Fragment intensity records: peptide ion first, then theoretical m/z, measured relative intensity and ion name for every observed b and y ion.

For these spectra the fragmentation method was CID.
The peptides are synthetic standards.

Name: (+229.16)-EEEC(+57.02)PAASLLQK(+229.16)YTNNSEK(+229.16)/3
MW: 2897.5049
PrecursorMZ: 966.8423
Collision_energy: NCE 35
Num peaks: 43
359.213 6 b1
376.276 19 y1
461.246 1 y6(2+)
488.255 15 b2
505.318 5 y2
592.350 13 y3
617.298 21 b3
706.393 16 y4
721.406 11 y8(2+)
777.329 39 b4
785.435 15 y9(2+)
820.436 14 y5
841.978 8 y10(2+)
874.381 5 b5
898.520 19 y11(2+)
907.990 30 b12(2+)
921.484 28 y6
942.036 29 y12(2+)
945.419 100 b6
977.554 8 y13(2+)
989.521 23 b13(2+)
1013.073 6 y14(2+)
1016.456 15 b7
1040.045 7 b14(2+)
1061.599 55 y15(2+)
1084.547 24 y7
1097.067 24 b15(2+)
1103.488 11 b8
1141.614 17 y16(2+)
1154.088 24 b16(2+)
1197.604 11 b17(2+)
1206.136 24 y17(2+)
1216.572 7 b9
1262.125 27 b18(2+)
1270.657 29 y18(2+)
1329.656 13 b10
1441.805 11 y8
1457.714 7 b11
1569.864 7 y9
1682.948 4 y10
1796.032 1 y11
1883.064 1 y12
1954.101 1 y13

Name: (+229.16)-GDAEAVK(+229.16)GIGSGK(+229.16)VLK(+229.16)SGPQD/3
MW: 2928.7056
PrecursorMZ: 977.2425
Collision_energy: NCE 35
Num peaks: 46
359.156 6 y3
402.219 74 b2
416.178 3 y4
473.256 13 b3
565.335 26 b7(2+)
593.845 39 b8(2+)
602.298 45 b4
650.387 32 b9(2+)
673.335 42 b5
678.898 23 b10(2+)
715.443 16 y9(2+)
722.414 23 b11(2+)
743.953 35 y10(2+)
750.925 10 b12(2+)
772.404 42 b6
787.469 55 y11(2+)
815.980 71 y12(2+)
860.468 74 y6
872.522 23 y13(2+)
901.033 87 y14(2+)
929.554 100 b13(2+)
979.088 26 b14(2+)
1035.630 74 b15(2+)
1072.620 39 y8
1079.662 52 y15(2+)
1129.196 26 y16(2+)
1129.662 55 b7
1164.714 74 y17(2+)
1186.683 45 b8
1214.259 16 b16(2+)
1229.236 23 y18(2+)
1257.775 29 b17(2+)
1264.754 100 y19(2+)
1286.286 32 b18(2+)
1299.767 39 b9
1322.268 26 y20(2+)
1334.812 3 b19(2+)
1356.789 13 b10
1429.878 3 y9
1443.821 10 b11
1486.899 16 y10
1500.842 3 b12
1573.931 6 y11
1630.953 23 y12
1744.037 3 y13
1801.058 13 y14

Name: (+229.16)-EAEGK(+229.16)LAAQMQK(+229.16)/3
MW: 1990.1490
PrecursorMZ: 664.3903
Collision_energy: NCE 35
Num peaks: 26
359.213 23 b1
376.276 30 y1
430.250 11 b2
487.290 57 b5(2+)
504.334 39 y2
543.832 59 b6(2+)
559.292 32 b3
579.350 98 b7(2+)
614.869 66 b8(2+)
635.375 55 y3
678.898 100 b9(2+)
688.428 7 y8(2+)
716.939 50 y9(2+)
744.418 48 b10(2+)
763.433 36 y4
781.460 20 y10(2+)
808.448 30 b11(2+)
816.979 50 y11(2+)
834.471 48 y5
905.508 30 y6
973.572 5 b5
1018.592 9 y7
1086.656 2 b6
1157.693 5 b7
1228.730 5 b8
1356.789 2 b9

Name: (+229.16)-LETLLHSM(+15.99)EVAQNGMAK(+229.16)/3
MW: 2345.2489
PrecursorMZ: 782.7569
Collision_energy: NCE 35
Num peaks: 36
343.254 4 b1
376.276 26 y1
447.313 41 y2
468.789 15 b6(2+)
472.297 5 b2
512.305 17 b7(2+)
573.345 5 b3
578.353 16 y3
585.823 16 b8(2+)
588.816 2 y9(2+)
635.375 51 y4
650.344 73 b9(2+)
662.334 4 y10(2+)
686.429 46 b4
699.879 100 b10(2+)
705.850 5 y11(2+)
735.397 73 b11(2+)
749.418 49 y5
774.379 6 y12(2+)
799.513 58 b5
830.921 2 y13(2+)
856.448 35 b13(2+)
877.476 26 y6
884.959 21 b14(2+)
887.463 2 y14(2+)
936.572 23 b6
937.987 31 y15(2+)
948.513 42 y7
950.479 38 b15(2+)
985.997 14 b16(2+)
1002.508 4 y16(2+)
1023.604 2 b7
1047.582 10 y8
1176.624 4 y9
1323.660 1 y10
1410.692 2 y11

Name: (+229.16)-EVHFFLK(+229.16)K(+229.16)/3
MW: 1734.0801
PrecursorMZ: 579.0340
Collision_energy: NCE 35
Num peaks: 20
298.174 8 b3(2+)
359.213 33 b1
367.270 17 y2(2+)
371.708 12 b4(2+)
376.276 50 y1
423.812 38 y3(2+)
445.242 8 b5(2+)
458.281 38 b2
497.347 50 y4(2+)
570.881 71 y5(2+)
595.340 33 b3
639.410 79 y6(2+)
680.413 38 b7(2+)
688.945 100 y7(2+)
733.534 17 y2
742.409 21 b4
846.618 8 y3
889.477 8 b5
993.686 8 y4
1002.561 8 b6

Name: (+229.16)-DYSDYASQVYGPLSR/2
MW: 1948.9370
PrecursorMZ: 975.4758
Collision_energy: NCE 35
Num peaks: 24
345.197 15 b1
472.288 4 y4
508.260 8 b2
529.309 11 y5
595.292 8 b3
692.373 24 y6
710.319 100 b4
791.441 11 y7
873.383 19 b5
919.500 7 y8
944.420 23 b6
1006.532 20 y9
1031.452 8 b7
1077.569 19 y10
1159.510 19 b8
1240.632 98 y11
1258.579 22 b9
1355.659 9 y12
1421.642 15 b10
1442.691 14 y13
1478.664 8 b11
1605.754 17 y14
1688.801 1 b13
1775.833 3 b14

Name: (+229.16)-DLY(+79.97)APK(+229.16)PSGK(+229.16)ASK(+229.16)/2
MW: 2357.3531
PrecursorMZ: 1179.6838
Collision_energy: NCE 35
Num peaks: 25
345.197 5 b1
376.276 2 y1
458.281 5 b2
463.308 2 y2
534.345 3 y3
701.311 13 b3
745.487 1 y8(2+)
772.348 13 b4
794.013 15 y9(2+)
829.532 10 y10(2+)
869.401 1 b5
891.603 3 y4
913.015 2 b10(2+)
948.624 12 y5
951.047 5 y11(2+)
992.050 3 b12(2+)
1007.589 40 y12(2+)
1035.656 2 y6
1132.709 100 y7
1226.659 43 b6
1489.967 2 y8
1587.020 22 y9
1658.057 10 y10
1825.023 2 b10
1896.060 2 b11

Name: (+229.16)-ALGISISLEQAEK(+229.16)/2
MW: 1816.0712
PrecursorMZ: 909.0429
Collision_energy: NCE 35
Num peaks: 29
301.207 23 b1
376.276 48 y1
414.291 28 b2
471.313 63 b3
505.318 17 y2
517.290 3 y7(2+)
573.832 1 y8(2+)
576.355 27 y3
584.397 64 b4
617.348 5 y9(2+)
671.429 70 b5
702.401 2 y11(2+)
704.414 37 y4
758.943 3 y12(2+)
784.513 32 b6
833.457 42 y5
871.545 53 b7
946.541 32 y6
984.629 16 b8
1033.573 97 y7
1113.672 42 b9
1146.657 43 y8
1233.689 100 y9
1241.730 19 b10
1312.767 17 b11
1346.773 17 y10
1403.794 38 y11
1441.810 28 b12
1516.878 18 y12

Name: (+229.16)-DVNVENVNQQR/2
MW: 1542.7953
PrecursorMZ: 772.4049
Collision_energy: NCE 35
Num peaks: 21
303.178 5 y2
345.197 95 b1
379.699 2 y6(2+)
431.236 6 y3
444.266 41 b2
493.754 5 y8(2+)
545.279 31 y4
558.308 79 b3
644.347 22 y5
657.377 75 b4
758.390 100 y6
786.419 83 b5
887.433 79 y7
900.462 58 b6
986.501 41 y8
999.531 70 b7
1100.544 98 y9
1113.574 30 b8
1199.613 86 y10
1241.632 22 b9
1369.691 27 b10

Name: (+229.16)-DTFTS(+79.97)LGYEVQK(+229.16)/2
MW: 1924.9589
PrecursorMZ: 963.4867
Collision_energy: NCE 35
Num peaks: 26
345.197 40 b1
376.276 53 y1
446.245 21 b2
504.334 42 y2
533.311 4 y7(2+)
593.313 32 b3
603.403 68 y3
667.334 4 y9(2+)
694.361 39 b4
732.445 50 y4
740.868 6 y10(2+)
791.392 12 y11(2+)
861.359 17 b5
895.509 57 y5
952.530 75 y6
974.443 3 b6
1031.465 10 b7
1065.614 100 y7
1194.528 18 b8
1232.613 14 y8
1323.571 19 b9
1333.660 7 y9
1422.639 15 b10
1480.729 6 y10
1550.698 15 b11
1581.776 25 y11

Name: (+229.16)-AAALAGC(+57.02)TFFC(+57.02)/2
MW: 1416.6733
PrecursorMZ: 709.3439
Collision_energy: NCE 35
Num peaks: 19
301.207 4 b1
326.117 70 y2
372.244 6 b2
443.282 15 b3
473.185 17 y3
556.366 38 b4
574.233 29 y4
627.403 53 b5
684.424 19 b6
734.264 7 y5
791.285 35 y6
844.455 29 b7
862.322 30 y7
945.503 21 b8
975.406 14 y8
1046.443 2 y9
1092.571 100 b9
1117.480 6 y10
1239.639 42 b10

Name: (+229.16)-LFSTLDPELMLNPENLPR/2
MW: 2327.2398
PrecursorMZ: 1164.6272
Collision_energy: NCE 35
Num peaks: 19
499.299 3 y4
678.402 8 b4
725.394 9 y6
791.486 6 b5
839.437 6 y7
906.513 90 b6
952.521 4 y8
1083.562 5 y9
1132.609 6 b8
1196.646 7 y10
1245.693 4 b9
1325.688 1 y11
1376.733 3 b10
1422.741 100 y12
1489.817 4 b11
1537.768 10 y13
1603.860 7 b12
1650.852 3 y14
1829.956 1 b14

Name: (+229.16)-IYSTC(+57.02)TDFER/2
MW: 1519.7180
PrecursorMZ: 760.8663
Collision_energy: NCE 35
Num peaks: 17
304.162 1 y2
343.254 24 b1
451.230 78 y3
506.318 16 b2
566.257 3 y4
593.350 10 b3
667.305 4 y5
694.397 8 b4
827.335 6 y6
854.428 9 b5
928.383 8 y7
955.476 5 b6
1015.415 23 y8
1070.503 100 b7
1178.478 58 y9
1217.571 9 b8
1346.614 24 b9

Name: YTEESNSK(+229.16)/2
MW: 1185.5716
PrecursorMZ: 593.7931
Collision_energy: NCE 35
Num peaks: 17
265.118 17 b2
332.695 2 y4(2+)
376.276 87 y1
394.161 10 b3
397.216 4 y5(2+)
461.738 34 y6(2+)
463.308 84 y2
512.261 24 y7(2+)
523.203 42 b4
577.351 85 y3
610.235 14 b5
664.383 100 y4
724.278 16 b6
793.425 59 y5
811.310 11 b7
922.468 34 y6
1023.516 2 y7